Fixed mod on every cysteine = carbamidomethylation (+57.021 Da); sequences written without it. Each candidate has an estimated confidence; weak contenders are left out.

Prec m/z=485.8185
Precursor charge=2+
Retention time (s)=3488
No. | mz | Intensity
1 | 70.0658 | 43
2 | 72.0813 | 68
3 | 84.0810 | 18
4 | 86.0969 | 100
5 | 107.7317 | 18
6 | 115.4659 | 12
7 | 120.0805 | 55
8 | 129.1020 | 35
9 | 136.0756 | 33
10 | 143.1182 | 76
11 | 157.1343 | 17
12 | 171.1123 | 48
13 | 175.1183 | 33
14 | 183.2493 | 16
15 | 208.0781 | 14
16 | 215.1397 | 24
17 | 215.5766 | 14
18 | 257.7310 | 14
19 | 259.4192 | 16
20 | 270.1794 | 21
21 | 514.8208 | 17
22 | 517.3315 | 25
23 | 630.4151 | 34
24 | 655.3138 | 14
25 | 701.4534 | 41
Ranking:
1. GLVALGTLVK (90%)
Organism: Aspergillus brasiliensis; Observed mass: 969.622 Da; Stretches of unproven order: G1-L2, G6-K10
Annotation:
y5 517.3315
y6 630.4151
y7 701.4534
b2 171.1123
b3 270.1794
y1-H2O 129.1020
a2 143.1182
TL internal 215.1397
immonium V 72.0813
immonium K-NH3 84.0810
immonium L/I 86.0969

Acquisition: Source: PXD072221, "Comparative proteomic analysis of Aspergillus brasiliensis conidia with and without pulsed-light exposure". Species sampled: Aspergillus brasiliensis CBS 101740. Protease used: trypsin. Instrument for these spectra: Q Exactive HF.